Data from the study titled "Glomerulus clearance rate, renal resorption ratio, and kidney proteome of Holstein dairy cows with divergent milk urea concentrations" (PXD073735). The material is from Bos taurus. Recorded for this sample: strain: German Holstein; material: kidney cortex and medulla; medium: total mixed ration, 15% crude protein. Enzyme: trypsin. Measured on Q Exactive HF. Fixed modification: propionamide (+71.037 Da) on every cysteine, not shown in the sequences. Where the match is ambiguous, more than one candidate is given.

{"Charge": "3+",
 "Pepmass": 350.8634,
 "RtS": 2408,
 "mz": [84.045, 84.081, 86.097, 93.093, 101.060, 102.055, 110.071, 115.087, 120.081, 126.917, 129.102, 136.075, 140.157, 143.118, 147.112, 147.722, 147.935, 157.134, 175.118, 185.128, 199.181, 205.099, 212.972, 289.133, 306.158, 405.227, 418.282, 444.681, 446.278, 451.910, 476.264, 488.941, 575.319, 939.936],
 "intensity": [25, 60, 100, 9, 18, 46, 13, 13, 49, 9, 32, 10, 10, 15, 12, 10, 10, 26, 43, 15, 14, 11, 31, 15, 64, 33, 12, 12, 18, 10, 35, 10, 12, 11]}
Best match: KIGFEAVMR
Conf.: 0.99
Alternatives: none
Monoisotopic mass: 1049.5692 Da
Peak assignments: 175.118 [y1] | 306.158 [y2] | 405.227 [y3] | 476.264 [y4] | 446.278 [b4] | 575.319 [b5] | 289.133 [y2-NH3] | 418.282 [a4] | 84.045 [imm(E-H2O)] | 84.081 [imm(K-NH3)] | 86.097 [imm(L/I)] | 102.055 [imm(E)] | 120.081 [imm(F)]